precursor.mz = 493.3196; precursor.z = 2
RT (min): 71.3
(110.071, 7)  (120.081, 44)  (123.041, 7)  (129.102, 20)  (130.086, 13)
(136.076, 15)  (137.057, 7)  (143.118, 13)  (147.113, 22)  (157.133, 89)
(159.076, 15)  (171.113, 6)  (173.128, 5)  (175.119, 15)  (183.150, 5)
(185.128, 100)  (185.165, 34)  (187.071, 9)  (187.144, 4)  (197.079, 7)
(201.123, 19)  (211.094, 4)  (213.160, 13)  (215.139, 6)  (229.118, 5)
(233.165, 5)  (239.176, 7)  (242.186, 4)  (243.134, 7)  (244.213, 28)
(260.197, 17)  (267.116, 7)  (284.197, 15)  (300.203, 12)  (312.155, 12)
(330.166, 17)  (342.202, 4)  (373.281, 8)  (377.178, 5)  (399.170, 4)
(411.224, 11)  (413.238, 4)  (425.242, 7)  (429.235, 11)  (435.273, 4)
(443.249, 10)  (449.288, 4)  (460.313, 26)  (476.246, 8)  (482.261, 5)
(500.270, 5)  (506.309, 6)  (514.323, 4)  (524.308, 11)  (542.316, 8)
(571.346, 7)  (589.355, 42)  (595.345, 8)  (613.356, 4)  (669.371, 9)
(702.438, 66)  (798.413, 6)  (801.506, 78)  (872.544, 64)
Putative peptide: IAVIESLLK (near certain)
Molecular formula: C46H84N10O13
Theoretical neutral mass: 984.6219 Da
Mass error: +2.8 ppm
Intensity explained: 71%
Bond coverage: 8 of 8
Organism: Entamoeba histolytica
Precursor neutral mass: 984.625 Da
Assigned peaks:
(110.071, 7)(?)  (120.081, 44)(?)  (123.041, 7)(?)  (129.102, 20)(y1-H2O)  (130.086, 13)(y1-NH3)
(136.076, 15)(?)  (137.057, 7)(?)  (143.118, 13)(internal AV-CO)  (147.113, 22)(y1)  (157.133, 89)(a2)
(159.076, 15)(?)  (171.113, 6)(internal AV)  (173.128, 5)(internal SL-CO)  (175.119, 15)(?)  (183.150, 5)(?)
(185.128, 100)(b2)  (185.165, 34)(internal VI-CO)  (187.071, 9)(?)  (187.144, 4)(?)  (197.079, 7)(?)
(201.123, 19)(internal SL)  (211.094, 4)(?)  (213.160, 13)(internal VI)  (215.139, 6)(internal IE-CO)  (229.118, 5)(?)
(233.165, 5)(?)  (239.176, 7)(?)  (242.186, 4)(y2-H2O)  (243.134, 7)(internal IE)  (244.213, 28)(?)
(260.197, 17)(y2)  (267.116, 7)(?)  (284.197, 15)(b3)  (300.203, 12)(?)  (312.155, 12)(internal IES-H2O)
(330.166, 17)(internal IES)  (342.202, 4)(internal VIE)  (373.281, 8)(y3)  (377.178, 5)(?)  (399.170, 4)(?)
(411.224, 11)(?)  (413.238, 4)(internal AVIE)  (425.242, 7)(?)  (429.235, 11)(internal VIES)  (435.273, 4)(?)
(443.249, 10)(internal IESL)  (449.288, 4)(?)  (460.313, 26)(y4)  (476.246, 8)(?)  (482.261, 5)(?)
(500.270, 5)(?)  (506.309, 6)(?)  (514.323, 4)(?)  (524.308, 11)(?)  (542.316, 8)(?)
(571.346, 7)(y5-H2O)  (589.355, 42)(y5)  (595.345, 8)(b6-H2O)  (613.356, 4)(b6)  (669.371, 9)(?)
(702.438, 66)(y6)  (798.413, 6)(?)  (801.506, 78)(y7)  (872.544, 64)(y8)

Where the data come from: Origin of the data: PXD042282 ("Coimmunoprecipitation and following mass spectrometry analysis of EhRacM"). The sample was taken from Entamoeba histolytica HM-1:IMSS. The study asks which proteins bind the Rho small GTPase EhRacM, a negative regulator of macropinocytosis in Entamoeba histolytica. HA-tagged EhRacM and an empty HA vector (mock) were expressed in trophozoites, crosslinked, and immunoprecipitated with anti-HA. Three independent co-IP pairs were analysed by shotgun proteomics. Recorded for this sample: strain: HM-1:IMSS; material: trophozoites; genotype: empty vector (pEhEx-HA mock); treatment: DSP crosslinking; medium: BIS medium; extract: anti-HA co-immunoprecipitation eluate. Enzymatic digestion was performed using trypsin. Note that the instrument was Orbitrap Fusion Lumos.